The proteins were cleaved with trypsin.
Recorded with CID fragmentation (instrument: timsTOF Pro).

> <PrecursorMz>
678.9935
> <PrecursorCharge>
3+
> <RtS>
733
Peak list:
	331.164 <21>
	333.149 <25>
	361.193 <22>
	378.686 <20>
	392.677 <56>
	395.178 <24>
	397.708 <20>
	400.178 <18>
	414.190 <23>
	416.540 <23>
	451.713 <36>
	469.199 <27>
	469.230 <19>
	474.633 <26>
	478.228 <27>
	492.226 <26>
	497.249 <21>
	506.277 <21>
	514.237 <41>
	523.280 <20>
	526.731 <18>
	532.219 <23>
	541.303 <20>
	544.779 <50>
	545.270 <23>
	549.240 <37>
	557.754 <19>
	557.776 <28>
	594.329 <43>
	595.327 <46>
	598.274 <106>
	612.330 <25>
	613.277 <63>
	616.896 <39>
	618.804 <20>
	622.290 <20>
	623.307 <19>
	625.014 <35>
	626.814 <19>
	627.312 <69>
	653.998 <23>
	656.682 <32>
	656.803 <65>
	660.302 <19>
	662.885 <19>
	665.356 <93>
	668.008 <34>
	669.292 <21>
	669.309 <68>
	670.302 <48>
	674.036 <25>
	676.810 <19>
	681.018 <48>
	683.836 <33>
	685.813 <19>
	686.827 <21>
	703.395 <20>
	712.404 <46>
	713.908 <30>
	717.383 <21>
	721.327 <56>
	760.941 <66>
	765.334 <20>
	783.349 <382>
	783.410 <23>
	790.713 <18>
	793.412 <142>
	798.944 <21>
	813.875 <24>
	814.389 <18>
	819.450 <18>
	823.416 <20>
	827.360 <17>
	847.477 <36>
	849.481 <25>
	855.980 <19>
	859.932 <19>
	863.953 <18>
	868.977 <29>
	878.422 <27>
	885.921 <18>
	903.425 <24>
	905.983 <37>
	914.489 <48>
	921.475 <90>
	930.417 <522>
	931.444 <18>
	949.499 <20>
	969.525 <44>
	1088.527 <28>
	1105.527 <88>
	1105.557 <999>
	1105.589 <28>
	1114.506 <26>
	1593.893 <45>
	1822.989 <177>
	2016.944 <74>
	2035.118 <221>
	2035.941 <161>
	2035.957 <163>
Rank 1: HQGAGFANFPSQQAASAFAK
How sure: 0.99
Competing matches: none
PTMs: none; Theoretical neutral mass: 2033.9708 Da; Share of listed intensity explained: 50%; Peptide ends: one end was not made by the enzyme; Residues the ladder does not order: H1-F6, S16-K20
Matched peaks:
m/z 514.237: b10++
m/z 523.280: y5
m/z 549.240: b11-NH3++
m/z 557.754: b11++
m/z 594.329: y6
m/z 598.274: b6
m/z 613.277: b12-NH3++
m/z 626.814: y12++
m/z 665.356: y7
m/z 669.309: b7
m/z 676.810: b13-H2O++
m/z 683.836: y13++
m/z 685.813: b13++
m/z 721.327: b14++
m/z 765.334: b8-H2O
m/z 783.349: b8
m/z 793.412: y8
m/z 827.360: b17-NH3++
m/z 921.475: y9
m/z 930.417: b9
m/z 1088.527: y11-NH3
m/z 1105.557: y11
m/z 1114.506: b11